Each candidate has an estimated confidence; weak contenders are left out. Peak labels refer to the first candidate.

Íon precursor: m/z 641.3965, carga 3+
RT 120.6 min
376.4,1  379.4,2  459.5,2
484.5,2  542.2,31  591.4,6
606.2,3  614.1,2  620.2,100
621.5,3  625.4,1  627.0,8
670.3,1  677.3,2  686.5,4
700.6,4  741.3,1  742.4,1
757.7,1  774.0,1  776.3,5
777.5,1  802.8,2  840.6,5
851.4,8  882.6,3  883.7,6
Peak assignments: y5 = 840.6, b3(2+) = 379.4, b6(2+) = 542.2, b7(2+) = 591.4, b8(2+) = 627.0, b9(2+) = 700.6
Top candidate: [+229.1629]-GLK[+229.1629]PLDVAFM[+15.9949]K[+229.1629]
Conf.: very strong, 99%
Lower-ranked matches: nothing close
Modifications: a TMT 6/10/11-plex tag on the N-terminus, a TMT 6/10/11-plex tag on K3, oxidation on M10 and a TMT 6/10/11-plex tag on K11
Molecular formula: C81[13C]12H155N16[15N]3O21S
Mass error: -0.1 ppm
Bonds covered: 5 of 10
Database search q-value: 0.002
Protein match: Septin-2 (SEPTIN2, Q15019)
Residues: 159-169
Taxon: Homo sapiens
Order not shown by the fragments: G1-K3, P4-D6, M10-K11

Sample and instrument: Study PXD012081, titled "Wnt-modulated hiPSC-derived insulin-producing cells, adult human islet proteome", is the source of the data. The origin of the sample is Homo sapiens. The sample: run type: fraction series; material: hiPSC-derived pancreatic endocrine cells and adult pancreatic islets (mixed in TMT pool); extract: basic pH reversed-phase peptide fraction. The sample was digested using trypsin. Spectra were acquired by CID fragmentation; the instrument was Orbitrap Fusion. Low-resolution MS/MS; allow 0.5 m/z on fragment masses.